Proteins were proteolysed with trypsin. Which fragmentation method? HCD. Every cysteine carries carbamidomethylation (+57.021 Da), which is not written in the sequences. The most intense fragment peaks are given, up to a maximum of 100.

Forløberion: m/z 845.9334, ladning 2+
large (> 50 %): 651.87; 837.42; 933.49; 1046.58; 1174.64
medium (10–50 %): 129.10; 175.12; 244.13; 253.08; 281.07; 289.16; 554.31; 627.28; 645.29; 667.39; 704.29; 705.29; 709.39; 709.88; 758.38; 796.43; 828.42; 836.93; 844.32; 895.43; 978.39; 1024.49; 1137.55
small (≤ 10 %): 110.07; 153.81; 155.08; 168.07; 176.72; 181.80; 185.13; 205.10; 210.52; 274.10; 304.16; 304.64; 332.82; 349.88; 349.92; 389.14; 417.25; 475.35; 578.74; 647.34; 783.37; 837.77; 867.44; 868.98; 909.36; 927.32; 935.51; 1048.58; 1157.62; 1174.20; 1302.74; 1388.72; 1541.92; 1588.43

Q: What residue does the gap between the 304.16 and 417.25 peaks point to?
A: Peak-to-peak difference 113.09; matches leucine or isoleucine (L/I), residue mass 113.08.

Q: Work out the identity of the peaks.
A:
ion	m/z
y1	175.12
y2	304.16
y3	417.25
y4	554.31
y5	667.39
y6	796.43
y7	933.49
y8	1046.58
y9	1174.64
y10	1302.74
y10++	651.87
y11++	709.39
b4	389.14
b6	645.29
b7	758.38
b8	895.43
b9	1024.49
b10	1137.55
y9-NH3	1157.62
b6-H2O	627.28
a8	867.44
parent-H2O++	836.93
parent-NH3++	837.42
internal DK	244.13
imm. H	110.07

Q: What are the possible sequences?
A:
1) GSEDKQLHELHLER	confident, 99%

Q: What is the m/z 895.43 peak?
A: The identity of the m/z 895.43 peak is b8: the first 8 residues (GSEDKQLH), charge 1+.